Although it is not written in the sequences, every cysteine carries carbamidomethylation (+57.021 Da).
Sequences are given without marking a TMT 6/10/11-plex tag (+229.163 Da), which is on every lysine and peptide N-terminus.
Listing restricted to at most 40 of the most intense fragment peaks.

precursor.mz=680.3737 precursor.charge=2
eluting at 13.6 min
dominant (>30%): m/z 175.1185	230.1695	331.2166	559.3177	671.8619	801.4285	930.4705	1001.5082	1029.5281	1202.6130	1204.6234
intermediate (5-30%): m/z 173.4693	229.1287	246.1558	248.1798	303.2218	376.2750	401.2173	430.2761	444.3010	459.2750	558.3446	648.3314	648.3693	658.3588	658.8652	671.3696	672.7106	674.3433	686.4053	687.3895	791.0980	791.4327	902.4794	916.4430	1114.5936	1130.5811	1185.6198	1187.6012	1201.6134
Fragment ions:
- b5, 801.4285
- y5, 559.3177
- b7, 1001.5082
- y1, 175.1185
- whole tag, 230.1695
- b6, 930.4705
- y9, 1029.5281
- p-NH3 2+, 671.8619
- b1, 331.2166
- y4, 430.2761
- b8, 1114.5936
- y8, 916.4430
- p-H2O 2+, 671.3696
- b9, 1185.6198
- b2, 444.3010
- y2-NH3, 229.1287
- b3, 558.3446
- b4, 686.4053
- a1, 303.2218
- y6, 674.3433
- a6, 902.4794
- y2, 246.1558
Call: TLNQDEAIAR 0.99
PTMs: only the fixed ones; Calculated mass: 1358.7357 Da; Intensity explained: 62%; Bond coverage: 9 of 9; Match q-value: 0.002; Protein: Uncharacterized protein (CTHT_0029880, G0S8H3); Residues: 363-372; Cleavage: one end was not made by the enzyme; Residues whose order the peaks leave open: none

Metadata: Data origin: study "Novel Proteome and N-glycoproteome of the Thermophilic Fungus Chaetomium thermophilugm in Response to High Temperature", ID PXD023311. The sample derives from Thermochaetoides thermophila. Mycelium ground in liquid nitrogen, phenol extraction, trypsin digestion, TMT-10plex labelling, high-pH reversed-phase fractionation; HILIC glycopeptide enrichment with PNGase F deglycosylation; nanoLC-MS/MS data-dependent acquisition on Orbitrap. Experimental condition: strain: CGMCC 3.17990; material: mycelium; medium: CCM medium; time: 3 days growth; temperature: 30, 50 and 55 °C mixed in one TMT set; fraction: 6. Proteins were proteolysed with trypsin. Instrument: Q Exactive Plus; fragmentation: HCD.